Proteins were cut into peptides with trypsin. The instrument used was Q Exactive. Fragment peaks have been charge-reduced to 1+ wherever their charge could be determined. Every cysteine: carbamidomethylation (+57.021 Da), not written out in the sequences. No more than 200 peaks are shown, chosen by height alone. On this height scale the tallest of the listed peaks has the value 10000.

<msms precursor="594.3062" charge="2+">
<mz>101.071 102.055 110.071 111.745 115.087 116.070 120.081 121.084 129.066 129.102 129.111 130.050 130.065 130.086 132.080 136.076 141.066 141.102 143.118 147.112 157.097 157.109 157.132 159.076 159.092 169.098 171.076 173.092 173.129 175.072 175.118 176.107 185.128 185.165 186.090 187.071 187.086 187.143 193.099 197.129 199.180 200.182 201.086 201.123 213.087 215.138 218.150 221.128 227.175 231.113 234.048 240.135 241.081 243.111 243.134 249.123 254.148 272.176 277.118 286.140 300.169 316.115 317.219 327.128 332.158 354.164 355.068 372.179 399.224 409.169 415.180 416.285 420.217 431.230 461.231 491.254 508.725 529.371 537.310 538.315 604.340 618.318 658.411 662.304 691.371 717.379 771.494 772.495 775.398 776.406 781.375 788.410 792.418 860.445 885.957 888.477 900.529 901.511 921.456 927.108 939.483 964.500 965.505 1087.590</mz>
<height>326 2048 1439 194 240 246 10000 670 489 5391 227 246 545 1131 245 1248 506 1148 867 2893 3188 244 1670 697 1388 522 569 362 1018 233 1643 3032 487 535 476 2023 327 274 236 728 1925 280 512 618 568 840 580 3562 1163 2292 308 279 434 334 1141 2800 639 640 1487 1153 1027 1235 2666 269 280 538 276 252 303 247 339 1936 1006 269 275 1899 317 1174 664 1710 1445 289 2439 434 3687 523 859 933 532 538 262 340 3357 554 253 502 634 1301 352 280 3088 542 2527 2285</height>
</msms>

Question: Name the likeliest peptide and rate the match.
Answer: FTFTSLASTGR (high)

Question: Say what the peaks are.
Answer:
* 120.081 = imm(F)
* 121.084 = imm(F) 13C
* 157.109 = y1-H2O
* 175.118 = y1
* 221.128 = a2
* 231.113 = b2-H2O
* 249.123 = b2
* 420.217 = y4
* 491.254 = y5
* 604.340 = y6
* 691.371 = y7
* 775.398 = y8-NH3
* 776.406 = y8-NH3 13C
* 792.418 = y8
* 939.483 = y9

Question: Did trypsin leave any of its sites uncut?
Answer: None present.

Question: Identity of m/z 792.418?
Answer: m/z 792.418 = y8; the last 8 residues (TSLASTGR), charge 1+.

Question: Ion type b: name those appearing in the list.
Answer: b2.

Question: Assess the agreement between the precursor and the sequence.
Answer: From the calculated m/z, 594.3064, an error of -0.3 ppm follows.